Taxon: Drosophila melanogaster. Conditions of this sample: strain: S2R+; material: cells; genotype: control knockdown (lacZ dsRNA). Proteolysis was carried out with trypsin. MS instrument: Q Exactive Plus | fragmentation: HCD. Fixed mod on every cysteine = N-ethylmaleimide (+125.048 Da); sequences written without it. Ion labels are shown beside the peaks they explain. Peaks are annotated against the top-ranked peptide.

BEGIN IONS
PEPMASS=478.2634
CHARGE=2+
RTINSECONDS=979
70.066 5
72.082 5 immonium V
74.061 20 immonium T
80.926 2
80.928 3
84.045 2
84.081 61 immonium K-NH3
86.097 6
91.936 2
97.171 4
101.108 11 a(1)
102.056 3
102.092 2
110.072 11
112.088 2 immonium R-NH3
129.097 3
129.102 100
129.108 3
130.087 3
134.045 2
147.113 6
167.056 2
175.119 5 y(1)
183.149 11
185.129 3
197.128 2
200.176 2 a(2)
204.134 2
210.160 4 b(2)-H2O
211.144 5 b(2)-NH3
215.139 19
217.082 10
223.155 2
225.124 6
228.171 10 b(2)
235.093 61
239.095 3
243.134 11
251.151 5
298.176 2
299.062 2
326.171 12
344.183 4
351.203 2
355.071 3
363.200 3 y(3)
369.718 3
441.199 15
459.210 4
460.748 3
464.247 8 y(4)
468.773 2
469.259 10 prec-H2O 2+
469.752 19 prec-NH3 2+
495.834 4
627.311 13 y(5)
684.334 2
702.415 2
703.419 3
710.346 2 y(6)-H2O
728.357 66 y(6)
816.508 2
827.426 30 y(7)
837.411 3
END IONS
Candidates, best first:
1. KVTYTSTR: 99%
Formula: C41H70N12O14 | Cleavages seen: 6 of 7 | Source protein: Short stop, isoform H (shot, A1Z9J3) | Taxon: Drosophila melanogaster | Residues whose order the peaks leave open: S6-T7